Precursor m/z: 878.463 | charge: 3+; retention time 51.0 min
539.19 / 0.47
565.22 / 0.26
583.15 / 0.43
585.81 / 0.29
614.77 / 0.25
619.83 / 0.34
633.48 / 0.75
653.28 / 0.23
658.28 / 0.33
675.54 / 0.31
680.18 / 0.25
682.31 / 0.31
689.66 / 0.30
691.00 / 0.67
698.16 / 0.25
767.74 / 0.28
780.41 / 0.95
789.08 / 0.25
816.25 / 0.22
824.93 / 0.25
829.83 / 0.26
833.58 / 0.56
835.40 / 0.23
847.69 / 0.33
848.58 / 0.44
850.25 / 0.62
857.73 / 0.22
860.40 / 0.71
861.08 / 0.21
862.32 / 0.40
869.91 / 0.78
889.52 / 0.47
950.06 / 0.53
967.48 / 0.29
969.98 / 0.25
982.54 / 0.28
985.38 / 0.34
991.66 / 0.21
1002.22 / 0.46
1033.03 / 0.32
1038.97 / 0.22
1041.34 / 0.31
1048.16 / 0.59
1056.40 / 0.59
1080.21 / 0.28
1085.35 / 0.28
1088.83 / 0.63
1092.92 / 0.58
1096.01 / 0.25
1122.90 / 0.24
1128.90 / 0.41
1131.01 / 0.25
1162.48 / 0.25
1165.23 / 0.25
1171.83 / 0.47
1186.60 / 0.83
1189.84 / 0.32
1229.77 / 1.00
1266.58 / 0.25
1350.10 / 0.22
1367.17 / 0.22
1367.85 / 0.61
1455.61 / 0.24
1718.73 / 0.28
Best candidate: HVTELLPVIYTPTIADTVMNYSR
Confidence: 99%
Calculated mass: 2632.3571 Da
Share of listed intensity explained: 25%
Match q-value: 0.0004
Protein match: Malate dehydrogenase (Oxaloacetate-decarboxylating) (C8U37_1296, A0A2T5I980)
Residues: 84-106
Protein's organism: Trichococcus patagoniensis
Peak identities:
y4+	539.19
y5-NH3+	653.28
b12++	682.31
b14-H2O++	780.41
y14++ or b15-H2O++	816.25
b15++	824.93
b8+	889.52
b18++	982.54
y8+	985.38
b19-H2O++	1038.97
b19++	1048.16
y9+	1056.40
b20-H2O++	1096.01
b21++	1186.60
b11+	1266.58

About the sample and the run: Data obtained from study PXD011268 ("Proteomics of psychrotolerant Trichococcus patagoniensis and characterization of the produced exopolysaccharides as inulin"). Sample species: Trichococcus patagoniensis. The sample: strain: DSM 18806T; material: cells; treatment: growth at 30 °C; extract: French press lysate, in-gel tryptic digest; fraction: gel slice b. The digesting enzyme was trypsin. The instrument in this experiment was LTQ Orbitrap; ions were fragmented by CID. Fragment tolerance: 0.5 m/z.